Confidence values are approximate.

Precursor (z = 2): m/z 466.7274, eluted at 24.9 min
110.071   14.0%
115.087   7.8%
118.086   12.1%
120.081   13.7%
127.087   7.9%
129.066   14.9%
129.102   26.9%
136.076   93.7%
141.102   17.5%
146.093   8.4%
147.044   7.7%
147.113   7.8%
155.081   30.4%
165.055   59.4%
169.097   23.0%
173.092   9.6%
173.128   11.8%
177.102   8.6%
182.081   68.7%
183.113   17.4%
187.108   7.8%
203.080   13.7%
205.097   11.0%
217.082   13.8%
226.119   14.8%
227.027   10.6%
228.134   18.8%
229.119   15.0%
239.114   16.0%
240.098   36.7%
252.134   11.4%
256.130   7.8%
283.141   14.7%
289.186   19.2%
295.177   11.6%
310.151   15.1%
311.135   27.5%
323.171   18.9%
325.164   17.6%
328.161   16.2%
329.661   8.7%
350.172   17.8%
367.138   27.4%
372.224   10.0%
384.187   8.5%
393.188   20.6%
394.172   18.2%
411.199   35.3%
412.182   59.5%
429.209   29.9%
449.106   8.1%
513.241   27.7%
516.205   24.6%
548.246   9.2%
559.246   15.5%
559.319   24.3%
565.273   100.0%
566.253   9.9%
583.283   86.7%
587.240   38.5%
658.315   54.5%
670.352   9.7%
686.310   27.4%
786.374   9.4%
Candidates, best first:
1. QQATPGPAY [0.99]
Formula: C41H61N11O14; Calculated mass: 931.4399 Da; Precursor mass error: +0.3 ppm; Neutral mass: 931.440 Da; Stretches of unproven order: Q1-A3, P5-G6, P7-A8
Labelled peaks: y1 = 182.081, y3 = 350.172, b3 = 328.161, b4 = 429.209, b6 = 583.283, y7-H2O = 658.315, y8-H2O = 786.374, b2-H2O = 239.114, b2-NH3 = 240.098, b3-H2O = 310.151, b3-NH3 = 311.135, b4-H2O = 411.199, b4-NH3 = 412.182, b6-H2O = 565.273, b6-NH3 = 566.253, internal PG-CO = 127.087, internal PA-CO = 141.102, internal PG = 155.081, internal PA = 169.097, internal AT = 173.092, internal GPA = 226.119, internal PGP = 252.134, internal TPG = 256.130, internal PGPA = 323.171, Y immonium = 136.076

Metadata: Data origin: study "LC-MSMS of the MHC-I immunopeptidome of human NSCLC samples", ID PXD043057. The specimen is from Homo sapiens. Conditions of this sample: material: lung tumor tissue; clinical group: non-small cell lung carcinoma; extract: MHC class I immunoprecipitation (W6/32), eluted peptides. Data were acquired on peptides that had not been treated with a protease. Source instrument: orbitrap.